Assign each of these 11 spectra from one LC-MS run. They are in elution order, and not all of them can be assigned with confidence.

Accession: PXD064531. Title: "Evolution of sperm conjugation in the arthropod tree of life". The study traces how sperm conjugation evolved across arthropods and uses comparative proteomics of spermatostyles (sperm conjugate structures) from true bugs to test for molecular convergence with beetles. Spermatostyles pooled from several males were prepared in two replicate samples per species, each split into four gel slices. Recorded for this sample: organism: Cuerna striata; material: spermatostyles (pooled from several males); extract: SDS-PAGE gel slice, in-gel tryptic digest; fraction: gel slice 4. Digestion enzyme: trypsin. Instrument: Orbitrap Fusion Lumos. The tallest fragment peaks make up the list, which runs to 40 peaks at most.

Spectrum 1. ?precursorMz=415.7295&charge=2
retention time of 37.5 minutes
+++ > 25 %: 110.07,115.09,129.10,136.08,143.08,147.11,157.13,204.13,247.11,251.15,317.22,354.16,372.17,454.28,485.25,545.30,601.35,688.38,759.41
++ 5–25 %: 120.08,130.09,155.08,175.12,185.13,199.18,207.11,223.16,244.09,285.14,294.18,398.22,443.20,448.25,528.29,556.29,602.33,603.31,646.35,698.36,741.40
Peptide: AASFHLGK
Certainty: 99%
Labelled peaks: [(110.07, "Imm-H"), (115.09, "a2"), (120.08, "Imm-F"), (129.10, "y1-18"), (130.09, "y1-17"), (143.08, "b2"), (147.11, "y1"), (204.13, "y2"), (223.16, "int. HL-28"), (251.15, "int. HL"), (285.14, "int. FH"), (317.22, "y3"), (354.16, "int. SFH-18"), (372.17, "int. SFH"), (398.22, "int. FHL"), (443.20, "int. ASFH"), (454.28, "y4"), (485.25, "int. SFHL"), (601.35, "y5"), (688.38, "y6"), (741.40, "y7-18"), (759.41, "y7")]

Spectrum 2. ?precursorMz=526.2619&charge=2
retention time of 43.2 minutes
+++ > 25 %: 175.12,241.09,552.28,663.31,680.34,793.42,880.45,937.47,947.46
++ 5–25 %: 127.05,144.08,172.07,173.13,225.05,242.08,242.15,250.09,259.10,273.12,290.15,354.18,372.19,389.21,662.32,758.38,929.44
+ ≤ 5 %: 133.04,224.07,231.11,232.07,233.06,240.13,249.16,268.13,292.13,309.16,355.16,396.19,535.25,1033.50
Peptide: NGSLQYVDR
Certainty: 99%
Labelled peaks: [(144.08, "a2"), (172.07, "b2"), (175.12, "y1"), (231.11, "a3"), (241.09, "b3-18"), (242.08, "b3-17"), (242.15, "int. LQ"), (259.10, "b3"), (268.13, "y4-17(2+)"), (273.12, "y2-17"), (290.15, "y2"), (292.13, "int. QY"), (354.18, "b4-18"), (355.16, "b4-17"), (372.19, "b4"), (389.21, "y3"), (535.25, "y4-17"), (552.28, "y4"), (662.32, "y5-18"), (663.31, "b6"), (680.34, "y5"), (793.42, "y6"), (880.45, "y7"), (937.47, "y8")]

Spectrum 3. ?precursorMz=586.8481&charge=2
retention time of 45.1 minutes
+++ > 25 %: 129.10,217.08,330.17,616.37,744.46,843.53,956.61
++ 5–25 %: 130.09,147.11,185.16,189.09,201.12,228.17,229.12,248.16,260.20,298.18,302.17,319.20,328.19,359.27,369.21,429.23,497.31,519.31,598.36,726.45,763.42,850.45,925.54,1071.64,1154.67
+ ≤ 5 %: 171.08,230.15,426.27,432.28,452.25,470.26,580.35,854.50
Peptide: TDIVKPSLATK
Certainty: 99%
Labelled peaks: [(129.10, "y1-18"), (130.09, "y1-17"), (147.11, "y1"), (189.09, "a2"), (201.12, "int. SL"), (217.08, "b2"), (228.17, "int. VK"), (229.12, "int. DI"), (230.15, "y2-18"), (248.16, "y2"), (298.18, "int. PSL"), (302.17, "a3"), (319.20, "y3"), (328.19, "int. DIV"), (330.17, "b3"), (369.21, "int. PSLA"), (426.27, "int. KPSL"), (429.23, "b4"), (432.28, "y4"), (470.26, "int. PSLAT"), (519.31, "y5"), (598.36, "y6-18"), (616.37, "y6"), (726.45, "y7-18"), (744.46, "y7"), (843.53, "y8"), (854.50, "b8"), (925.54, "b9"), (956.61, "y9"), (1071.64, "y10")]

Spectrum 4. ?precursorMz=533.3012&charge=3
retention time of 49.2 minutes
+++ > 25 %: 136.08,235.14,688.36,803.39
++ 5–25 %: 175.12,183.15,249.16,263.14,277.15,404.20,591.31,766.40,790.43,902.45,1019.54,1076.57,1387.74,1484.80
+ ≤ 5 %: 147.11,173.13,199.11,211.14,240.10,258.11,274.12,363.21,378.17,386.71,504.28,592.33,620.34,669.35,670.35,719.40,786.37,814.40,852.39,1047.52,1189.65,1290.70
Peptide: LPPTLGPGVPHKPC(cam)K
Certainty: 99%
Labelled peaks: [(147.11, "y1"), (183.15, "a2"), (211.14, "b2"), (363.21, "int. PHK"), (404.20, "y3"), (669.35, "y5"), (766.40, "y6"), (1019.54, "y9"), (1076.57, "y10"), (1189.65, "y11"), (1290.70, "y12"), (1387.74, "y13"), (1484.80, "y14")]

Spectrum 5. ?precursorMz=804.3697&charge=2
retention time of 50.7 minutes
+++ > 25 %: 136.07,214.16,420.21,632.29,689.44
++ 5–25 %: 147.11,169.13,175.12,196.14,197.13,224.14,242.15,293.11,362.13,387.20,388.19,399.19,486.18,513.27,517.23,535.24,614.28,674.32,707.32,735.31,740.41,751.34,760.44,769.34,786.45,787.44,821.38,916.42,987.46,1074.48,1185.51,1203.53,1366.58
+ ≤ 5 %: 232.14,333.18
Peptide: QIYESAFHPDSGEK
Certainty: 99%
Labelled peaks: [(147.11, "y1"), (214.16, "a2"), (224.14, "b2-18"), (242.15, "b2"), (293.11, "int. YE"), (333.18, "y3"), (387.20, "b3-18"), (388.19, "b3-17"), (420.21, "y4"), (486.18, "int. PDSGE"), (517.23, "b4-17"), (535.24, "y5"), (614.28, "y6-18"), (632.29, "y6"), (674.32, "b6-18"), (751.34, "y7-18"), (769.34, "y7"), (821.38, "b7-18"), (916.42, "y8"), (987.46, "y9"), (1074.48, "y10"), (1185.51, "y11-18"), (1203.53, "y11"), (1366.58, "y12")]

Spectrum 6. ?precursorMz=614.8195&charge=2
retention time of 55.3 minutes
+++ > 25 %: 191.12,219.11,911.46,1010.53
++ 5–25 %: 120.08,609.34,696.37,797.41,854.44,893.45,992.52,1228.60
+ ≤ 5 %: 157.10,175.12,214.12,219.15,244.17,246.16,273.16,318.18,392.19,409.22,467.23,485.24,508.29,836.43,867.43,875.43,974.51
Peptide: AFVGGTSTVYAR
Certainty: 99%
Labelled peaks: [(120.08, "Imm-F"), (157.10, "int. VG"), (175.12, "y1"), (191.12, "a2"), (214.12, "int. VGG"), (219.11, "b2"), (246.16, "y2"), (318.18, "b3"), (392.19, "y3-17"), (409.22, "y3"), (508.29, "y4"), (609.34, "y5"), (696.37, "y6"), (797.41, "y7"), (836.43, "y8-18"), (854.44, "y8"), (893.45, "y9-18"), (911.46, "y9"), (992.52, "y10-18"), (1010.53, "y10")]

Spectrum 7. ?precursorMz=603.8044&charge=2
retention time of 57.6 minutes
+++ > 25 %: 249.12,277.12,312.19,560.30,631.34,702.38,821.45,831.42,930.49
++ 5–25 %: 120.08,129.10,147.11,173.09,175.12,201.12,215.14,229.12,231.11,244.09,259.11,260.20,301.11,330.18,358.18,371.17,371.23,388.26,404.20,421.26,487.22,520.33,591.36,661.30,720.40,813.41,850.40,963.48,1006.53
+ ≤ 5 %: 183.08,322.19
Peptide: EFVEAAGDQLK
Certainty: 99%
Labelled peaks: [(120.08, "Imm-F"), (129.10, "y1-18"), (147.11, "y1"), (201.12, "int. VE-28"), (229.12, "int. VE"), (244.09, "int. DQ"), (249.12, "a2"), (259.11, "b2-18"), (260.20, "y2"), (277.12, "b2"), (301.11, "int. GDQ"), (358.18, "b3-18"), (371.23, "y3-17"), (388.26, "y3"), (487.22, "b4-18"), (560.30, "y5"), (631.34, "y6"), (702.38, "y7"), (813.41, "y8-18"), (831.42, "y8"), (930.49, "y9")]

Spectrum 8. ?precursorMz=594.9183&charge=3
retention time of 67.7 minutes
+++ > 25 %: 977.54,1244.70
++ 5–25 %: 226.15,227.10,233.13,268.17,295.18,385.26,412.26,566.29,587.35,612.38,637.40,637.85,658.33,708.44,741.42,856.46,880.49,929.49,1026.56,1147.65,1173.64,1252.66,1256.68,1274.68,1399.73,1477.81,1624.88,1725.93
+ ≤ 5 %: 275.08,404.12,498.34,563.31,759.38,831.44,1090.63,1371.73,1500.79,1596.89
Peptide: NC(cam)EFDNM(ox)DENLPIR
Certainty: 90%
Labelled peaks: [(275.08, "b2"), (385.26, "y3"), (404.12, "b3"), (498.34, "y4"), (612.38, "y5"), (741.42, "y6"), (856.46, "y7")]

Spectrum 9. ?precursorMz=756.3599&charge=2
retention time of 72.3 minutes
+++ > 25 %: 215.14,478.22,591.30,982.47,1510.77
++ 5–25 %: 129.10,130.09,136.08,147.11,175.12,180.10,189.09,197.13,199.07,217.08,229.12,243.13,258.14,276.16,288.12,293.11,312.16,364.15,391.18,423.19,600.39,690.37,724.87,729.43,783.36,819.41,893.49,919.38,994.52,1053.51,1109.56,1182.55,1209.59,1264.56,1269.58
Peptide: EISEAYEVLSDEK
Certainty: 99%
Labelled peaks: [(129.10, "y1-18"), (130.09, "y1-17"), (136.08, "Imm-Y"), (147.11, "y1"), (189.09, "int. SE-28"), (199.07, "int. SE-18"), (215.14, "a2"), (217.08, "int. SE"), (229.12, "int. EV"), (243.13, "b2"), (258.14, "y2-18"), (276.16, "y2"), (288.12, "int. SEA"), (293.11, "int. YE"), (312.16, "b3-18"), (364.15, "int. EAY"), (391.18, "y3"), (478.22, "y4"), (591.30, "y5"), (690.37, "y6"), (819.41, "y7"), (982.47, "y8"), (1053.51, "y9"), (1182.55, "y10"), (1269.58, "y11")]

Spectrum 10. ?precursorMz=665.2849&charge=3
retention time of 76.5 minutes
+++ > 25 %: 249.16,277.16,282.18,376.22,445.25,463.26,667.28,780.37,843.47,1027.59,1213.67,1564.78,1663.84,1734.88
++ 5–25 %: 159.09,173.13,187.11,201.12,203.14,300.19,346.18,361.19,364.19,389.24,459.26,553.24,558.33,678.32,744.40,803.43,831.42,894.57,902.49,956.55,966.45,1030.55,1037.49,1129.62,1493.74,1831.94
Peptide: HDDC(cam)LYETEDVEEALR
Certainty: 60%
Could also be: something unlisted (prob. 40%)
Labelled peaks: [(831.42, "y7")]
Likely co-fragmented peptide: HETANNIWALVTNRPEK, charge 3, m/z 665.01; its peaks: b5 553.24, b6 667.28, y6 744.40, b7 780.37, y7 843.47, y8 956.55, y9 1027.59, b9 1037.49, y10 1213.67

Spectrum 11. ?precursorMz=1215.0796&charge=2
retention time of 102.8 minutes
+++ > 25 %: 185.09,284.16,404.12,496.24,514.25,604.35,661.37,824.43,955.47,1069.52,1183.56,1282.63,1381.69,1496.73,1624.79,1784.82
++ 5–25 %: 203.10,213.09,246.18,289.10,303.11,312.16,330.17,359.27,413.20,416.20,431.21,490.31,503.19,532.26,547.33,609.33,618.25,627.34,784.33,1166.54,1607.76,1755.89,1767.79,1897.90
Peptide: TTVETLC(cam)QDVVNNMYGGGMIVK
Certainty: 99%
Labelled peaks: [(185.09, "b2-18"), (203.10, "b2"), (246.18, "y2"), (284.16, "b3-18"), (289.10, "int. C(cam)Q"), (303.11, "int. GGGM"), (312.16, "int. TVE-18"), (330.17, "int. TVE"), (359.27, "y3"), (404.12, "int. C(cam)QD"), (413.20, "b4-18"), (431.21, "b4"), (490.31, "y4"), (503.19, "int. C(cam)QDV"), (514.25, "b5-18"), (532.26, "b5"), (547.33, "y5"), (604.35, "y6"), (627.34, "b6-18"), (661.37, "y7"), (824.43, "y8"), (955.47, "y9"), (1069.52, "y10"), (1166.54, "y11-17"), (1183.56, "y11"), (1282.63, "y12"), (1381.69, "y13"), (1496.73, "y14"), (1607.76, "y15-17"), (1624.79, "y15"), (1767.79, "y16-17"), (1784.82, "y16"), (1897.90, "y17")]